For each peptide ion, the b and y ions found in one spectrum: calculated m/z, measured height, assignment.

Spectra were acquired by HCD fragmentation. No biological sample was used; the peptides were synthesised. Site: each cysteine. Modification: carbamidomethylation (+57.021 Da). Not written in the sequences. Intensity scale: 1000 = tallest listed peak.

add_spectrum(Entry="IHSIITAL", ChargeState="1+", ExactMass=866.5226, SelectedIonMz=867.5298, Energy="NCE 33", peak_list=[(251.150,800,"b2"),(338.182,1000,"b3"),(451.266,490,"b4"),(564.350,420,"b5"),(665.398,100,"b6")])

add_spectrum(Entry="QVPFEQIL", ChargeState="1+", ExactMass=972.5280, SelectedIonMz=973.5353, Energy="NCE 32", peak_list=[(132.102,100,"y1"),(228.134,170,"b2"),(245.186,90,"y2"),(325.187,200,"b3"),(373.245,100,"y3"),(601.298,130,"b5"),(729.357,200,"b6"),(746.408,1000,"y6"),(842.441,70,"b7"),(845.477,40,"y7")])

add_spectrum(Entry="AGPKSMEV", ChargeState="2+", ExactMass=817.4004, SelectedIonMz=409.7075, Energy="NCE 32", peak_list=[(118.086,1000,"y1"),(129.066,160,"b2"),(226.119,50,"b3"),(247.129,20,"y2"),(345.678,60,"y6^2"),(354.214,130,"b4"),(441.246,220,"b5"),(572.286,400,"b6"),(593.296,40,"y5"),(690.349,70,"y6"),(701.329,310,"b7"),(747.371,30,"y7")])

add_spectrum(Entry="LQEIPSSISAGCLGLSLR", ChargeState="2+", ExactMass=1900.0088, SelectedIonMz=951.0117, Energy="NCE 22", peak_list=[(175.119,10,"y1"),(242.150,150,"b2"),(371.193,400,"b3"),(375.235,30,"y3"),(484.277,350,"b4"),(545.341,40,"y5"),(581.329,20,"b5"),(658.425,10,"y6"),(709.377,230,"y14^2"),(755.393,30,"b7"),(765.919,60,"y15^2"),(818.455,10,"y7"),(830.440,30,"y16^2"),(868.477,50,"b8"),(875.477,70,"y8"),(894.470,20,"y17^2"),(946.514,40,"y9"),(955.509,20,"b9"),(1026.547,20,"b10"),(1033.546,160,"y10"),(1146.630,50,"y11"),(1233.662,30,"y12"),(1320.694,30,"y13"),(1356.683,10,"b13"),(1417.747,1000,"y14"),(1526.788,20,"b15"),(1530.831,40,"y15"),(1659.873,50,"y16")])

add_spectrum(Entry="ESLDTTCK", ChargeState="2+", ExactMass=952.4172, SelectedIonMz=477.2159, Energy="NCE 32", peak_list=[(147.113,370,"y1"),(217.082,210,"b2"),(307.143,460,"y2"),(408.191,360,"y3"),(509.239,600,"y4"),(624.266,1000,"y5"),(737.350,250,"y6"),(824.382,120,"y7")])

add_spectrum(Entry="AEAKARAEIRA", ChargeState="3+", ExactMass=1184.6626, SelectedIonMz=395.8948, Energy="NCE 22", peak_list=[(201.087,140,"b2"),(272.124,10,"b3"),(359.240,20,"y3"),(393.733,90,"y7^2"),(414.222,10,"b8^2"),(457.780,150,"y8^2"),(493.299,1000,"y9^2"),(548.815,20,"b10^2"),(557.820,170,"y10^2"),(627.357,10,"b6")])

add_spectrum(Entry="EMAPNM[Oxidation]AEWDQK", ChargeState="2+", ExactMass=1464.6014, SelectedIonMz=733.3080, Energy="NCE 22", peak_list=[(147.113,20,"y1"),(261.090,90,"b2"),(275.171,70,"y2"),(332.127,80,"b3"),(390.198,60,"y3"),(567.748,1000,"y9^2"),(576.278,90,"y4"),(603.266,470,"y10^2"),(668.787,10,"y11^2"),(705.320,50,"y5"),(776.357,60,"y6"),(890.338,20,"b8"),(923.393,30,"y7"),(1037.436,20,"y8"),(1134.488,240,"y9"),(1191.445,20,"b10"),(1205.526,60,"y10")])

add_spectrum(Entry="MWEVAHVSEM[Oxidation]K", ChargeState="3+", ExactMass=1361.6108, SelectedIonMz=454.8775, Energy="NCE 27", peak_list=[(147.113,180,"y1"),(294.148,170,"y2"),(318.127,180,"b2"),(373.679,160,"y6^2"),(409.197,180,"y7^2"),(458.731,280,"y8^2"),(510.223,230,"y4"),(523.253,610,"y9^2"),(609.291,230,"y5"),(616.292,1000,"y10^2"),(746.350,170,"y6"),(817.387,190,"y7"),(916.456,150,"y8")])

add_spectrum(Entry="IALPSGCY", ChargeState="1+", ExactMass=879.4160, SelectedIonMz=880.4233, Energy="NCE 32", peak_list=[(182.081,20,"y1"),(185.128,110,"b2"),(298.213,40,"b3"),(342.112,150,"y2"),(399.133,80,"y3"),(486.165,60,"y4"),(583.218,1000,"y5"),(696.302,180,"y6"),(699.349,20,"b7")])

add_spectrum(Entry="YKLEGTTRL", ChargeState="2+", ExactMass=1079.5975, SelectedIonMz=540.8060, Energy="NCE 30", peak_list=[(288.203,20,"y2"),(292.166,320,"b2"),(405.250,120,"b3"),(459.274,310,"y8^2"),(475.259,30,"b8^2"),(490.298,20,"y4"),(534.292,50,"b4"),(547.320,260,"y5"),(676.362,450,"y6"),(789.446,1000,"y7"),(917.541,20,"y8")])

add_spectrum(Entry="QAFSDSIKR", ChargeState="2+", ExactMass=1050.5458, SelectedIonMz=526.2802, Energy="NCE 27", peak_list=[(175.119,330,"y1"),(200.103,410,"b2"),(252.169,30,"y4^2"),(303.214,150,"y2"),(309.682,30,"y5^2"),(347.171,210,"b3"),(353.198,240,"y6^2"),(416.298,70,"y3"),(426.732,410,"y7^2"),(434.203,20,"b4"),(462.251,230,"y8^2"),(503.330,450,"y4"),(549.230,20,"b5"),(618.357,300,"y5"),(705.389,640,"y6"),(852.457,1000,"y7"),(877.441,10,"b8"),(923.495,170,"y8")])

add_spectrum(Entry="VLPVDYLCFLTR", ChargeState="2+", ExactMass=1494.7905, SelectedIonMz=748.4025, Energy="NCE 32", peak_list=[(175.119,70,"y1"),(213.160,160,"b2"),(276.167,100,"y2"),(310.213,40,"b3"),(389.251,60,"y3"),(536.319,110,"y4"),(642.326,520,"y10^2"),(696.350,420,"y5"),(698.868,30,"y11^2"),(809.434,310,"y6"),(972.497,340,"y7"),(1087.524,1000,"y8"),(1186.593,270,"y9"),(1283.645,450,"y10")])

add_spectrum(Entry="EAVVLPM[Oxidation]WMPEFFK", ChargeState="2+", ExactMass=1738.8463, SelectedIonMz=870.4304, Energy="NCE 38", peak_list=[(147.113,80,"y1"),(201.087,700,"b2"),(294.181,140,"y2"),(300.155,860,"b3"),(399.224,150,"b4"),(441.250,190,"y3"),(570.292,40,"y4"),(614.780,60,"y9^2"),(667.345,1000,"y5"),(798.385,180,"y6"),(984.465,160,"y7"),(1131.500,40,"y8"),(1228.553,90,"y9")])

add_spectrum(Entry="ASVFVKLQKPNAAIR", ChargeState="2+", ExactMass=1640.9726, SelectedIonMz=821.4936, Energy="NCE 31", peak_list=[(159.076,50,"b2"),(175.119,210,"y1"),(258.145,330,"b3"),(288.203,40,"y2"),(359.240,50,"y3"),(405.213,630,"b4"),(430.277,30,"y4"),(504.282,240,"b5"),(505.809,40,"y9^2"),(544.320,30,"y5"),(569.856,380,"y10^2"),(619.391,190,"y11^2"),(632.377,50,"b6"),(641.373,1000,"y6"),(642.377,330,"b12^2"),(692.925,260,"y12^2"),(734.438,20,"b14^2"),(742.459,90,"y13^2"),(745.461,350,"b7"),(769.468,570,"y7"),(785.975,50,"y14^2"),(873.519,160,"b8"),(897.526,860,"y8"),(1001.614,80,"b9"),(1010.611,980,"y9"),(1138.705,700,"y10"),(1237.774,200,"y11"),(1384.842,90,"y12"),(1467.868,30,"b14")])